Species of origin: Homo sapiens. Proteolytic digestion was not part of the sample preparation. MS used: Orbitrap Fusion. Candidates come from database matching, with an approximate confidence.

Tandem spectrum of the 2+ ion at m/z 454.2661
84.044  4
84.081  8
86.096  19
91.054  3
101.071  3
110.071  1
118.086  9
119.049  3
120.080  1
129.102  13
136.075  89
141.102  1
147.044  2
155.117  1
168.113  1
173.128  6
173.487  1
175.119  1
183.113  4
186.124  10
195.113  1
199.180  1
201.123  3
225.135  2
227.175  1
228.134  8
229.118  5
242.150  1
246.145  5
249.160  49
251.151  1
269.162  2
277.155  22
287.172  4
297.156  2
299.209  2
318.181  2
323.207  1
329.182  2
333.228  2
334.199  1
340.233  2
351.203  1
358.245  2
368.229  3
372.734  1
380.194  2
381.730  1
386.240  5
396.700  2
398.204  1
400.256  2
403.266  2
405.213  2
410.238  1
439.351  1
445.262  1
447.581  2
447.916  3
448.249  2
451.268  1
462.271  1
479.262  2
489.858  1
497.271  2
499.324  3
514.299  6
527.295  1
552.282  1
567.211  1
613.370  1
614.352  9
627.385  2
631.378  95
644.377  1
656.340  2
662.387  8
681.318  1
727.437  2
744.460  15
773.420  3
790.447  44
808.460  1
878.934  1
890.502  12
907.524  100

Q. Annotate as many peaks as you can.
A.
907.524  precursor
631.378  y6
136.075  imm(Y)
249.160  a2
790.447  b7
277.155  b2
86.096  imm(L/I)
744.460  y7
186.124  internal GK
614.352  y6-NH3
118.086  y1
228.134  y2-H2O
84.081  imm(K-NH3)
662.387  b6
173.128  internal TV-CO
229.118  y2-NH3
246.145  y2
386.240  internal GKTV
84.044  imm(Q-NH3)
183.113  internal TV-H2O
287.172  internal GKT
101.071  imm(Q)
201.123  internal TV
773.420  b7-NH3
269.162  internal GKT-H2O
329.182  internal TVQ
400.256  internal LGKT
727.437  y7-NH3
299.209  internal LGK
462.271  b4
644.377  b6-H2O
445.262  precursor-H2O++
372.734  y7++
613.370  y6-H2O

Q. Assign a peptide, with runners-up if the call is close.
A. YLGKTVQV
Confidence in the match: secure

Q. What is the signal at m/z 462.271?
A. Ion b4 is the peak at m/z 462.271: the first 4 residues (YLGK), charge 1+.

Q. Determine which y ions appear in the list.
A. y1, y2, y6 and y7.